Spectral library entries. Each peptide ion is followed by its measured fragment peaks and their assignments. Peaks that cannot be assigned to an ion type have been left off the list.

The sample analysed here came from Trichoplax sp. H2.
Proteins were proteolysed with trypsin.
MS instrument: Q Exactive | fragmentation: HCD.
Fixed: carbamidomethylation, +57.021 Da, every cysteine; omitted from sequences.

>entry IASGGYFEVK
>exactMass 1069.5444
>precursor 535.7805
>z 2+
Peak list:
84.045,5.1 imm E-H2O
84.081,12.7 imm K-NH3
86.097,100.0 imm L/I
102.055,6.8 imm E
120.081,26.0 imm F
129.102,18.6 y1-H2O
130.086,5.2 y1-NH3
136.076,16.0 imm Y
141.065,1.4 AS-H2O internal
147.113,8.9 y1
157.133,21.8 a2
159.076,2.6 AS internal
185.128,16.1 b2
244.165,3.4 a3
246.181,3.9 y2
277.117,1.2 FE internal
357.211,1.3 y3-H2O
522.294,1.2 y4
799.399,2.4 y7
886.434,9.1 y8
Probability: 99%